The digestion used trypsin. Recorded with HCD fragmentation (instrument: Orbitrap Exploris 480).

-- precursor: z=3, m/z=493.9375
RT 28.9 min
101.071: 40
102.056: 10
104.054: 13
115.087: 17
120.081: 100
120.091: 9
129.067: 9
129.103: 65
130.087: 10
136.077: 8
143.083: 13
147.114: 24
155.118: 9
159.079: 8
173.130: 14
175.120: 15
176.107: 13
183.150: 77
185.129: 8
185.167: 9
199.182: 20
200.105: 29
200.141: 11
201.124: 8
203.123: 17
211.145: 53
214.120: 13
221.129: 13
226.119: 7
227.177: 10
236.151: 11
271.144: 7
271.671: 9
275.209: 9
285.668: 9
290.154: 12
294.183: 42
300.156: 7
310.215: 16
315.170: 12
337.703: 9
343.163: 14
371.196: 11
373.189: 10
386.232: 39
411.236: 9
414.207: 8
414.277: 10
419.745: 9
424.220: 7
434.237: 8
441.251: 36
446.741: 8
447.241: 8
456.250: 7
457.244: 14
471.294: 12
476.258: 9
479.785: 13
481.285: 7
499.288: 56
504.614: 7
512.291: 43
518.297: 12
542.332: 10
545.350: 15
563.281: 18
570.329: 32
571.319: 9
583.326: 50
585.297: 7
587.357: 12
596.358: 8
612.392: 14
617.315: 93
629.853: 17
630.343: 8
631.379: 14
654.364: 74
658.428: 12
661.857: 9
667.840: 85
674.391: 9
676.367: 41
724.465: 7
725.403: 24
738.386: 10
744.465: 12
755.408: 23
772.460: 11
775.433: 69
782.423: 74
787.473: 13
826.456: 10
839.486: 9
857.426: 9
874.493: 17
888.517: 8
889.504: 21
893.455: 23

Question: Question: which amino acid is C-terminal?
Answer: Lysine, K.

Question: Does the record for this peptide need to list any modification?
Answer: No modifications to list.

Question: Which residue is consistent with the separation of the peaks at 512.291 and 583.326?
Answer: The peaks are 71.035 apart, matching alanine (A) with residue mass 71.037.

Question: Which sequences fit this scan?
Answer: AKDAIAQGAAAAFFK
Confidence: very strong, 99%

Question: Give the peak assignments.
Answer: 120.081 is imm. F; 782.423 is y8; 654.364 is y6; 129.103 is y1-H2O; 499.288 is b5; 583.326 is y5; 512.291 is y4; 294.183 is y2; 101.071 is imm. Q; 441.251 is y3; 570.329 is b6; 200.105 is internal GAA; 147.114 is y1; 725.403 is y7; 893.455 is y9-NH3; 755.408 is b8; 214.120 is internal AAA; 221.129 is y3 2+; 471.294 is a5; 315.170 is b3; 371.196 is internal DAIA; 200.141 is b2; 130.087 is y1-NH3; 542.332 is a6; 826.456 is b9; 738.386 is b8-NH3; 285.668 is b6 2+; 476.258 is b11-NH3 2+; 300.156 is internal DAI; 585.297 is b13-NH3 2+; 271.144 is internal GAAA; 424.220 is y3-NH3; 481.285 is b5-H2O

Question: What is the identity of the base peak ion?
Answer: The peak at m/z 120.081 is assigned to imm. F, which represents the immonium ion of phenylalanine.

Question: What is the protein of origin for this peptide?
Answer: Anthranilate phosphoribosyltransferase (trpD, A0A4P6HNZ5, Solidesulfovibrio carbinolicus), residues 317 to 331.